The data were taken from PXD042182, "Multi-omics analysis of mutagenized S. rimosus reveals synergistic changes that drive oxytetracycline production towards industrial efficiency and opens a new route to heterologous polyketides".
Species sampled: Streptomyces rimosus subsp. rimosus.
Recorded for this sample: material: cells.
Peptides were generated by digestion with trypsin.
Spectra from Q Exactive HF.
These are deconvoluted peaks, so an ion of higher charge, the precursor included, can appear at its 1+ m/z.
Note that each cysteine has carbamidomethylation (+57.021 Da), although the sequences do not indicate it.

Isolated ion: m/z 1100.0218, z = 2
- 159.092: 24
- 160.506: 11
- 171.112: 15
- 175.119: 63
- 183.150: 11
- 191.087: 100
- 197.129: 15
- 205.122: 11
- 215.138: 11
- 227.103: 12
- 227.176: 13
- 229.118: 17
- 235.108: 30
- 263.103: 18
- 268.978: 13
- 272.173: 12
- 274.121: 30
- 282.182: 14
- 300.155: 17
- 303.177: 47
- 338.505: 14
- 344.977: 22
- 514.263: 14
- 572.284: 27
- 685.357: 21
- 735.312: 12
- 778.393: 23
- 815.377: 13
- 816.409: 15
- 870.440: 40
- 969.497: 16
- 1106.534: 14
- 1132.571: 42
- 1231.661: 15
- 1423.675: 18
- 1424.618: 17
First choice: DFVDAGFDTVYVGQIGPDQR
Match probability: 0.90
Molecular formula: C98H143N25O33; Calculated monoisotopic mass: 2198.0280 Da; Precursor mass error: +0.5 ppm; Explained intensity: 40%; Backbone bonds with an ion: 9 of 19; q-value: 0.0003; Protein: F420-dependent glucose-6-phosphate dehydrogenase (fgd4, A0ABY3YWL5); Position in protein: 283-302; Observed mass: 2198.029 Da; Order not shown by the fragments: D1-F2, V3-T9, G13-Q14, G16-D18
Annotated peaks:
y1+	175.119
a2+	235.108
b2+	263.103
y2+	303.177
y5+	572.284
y6+	685.357
y8+	870.440
y9+	969.497
y10+	1132.571
y11+	1231.661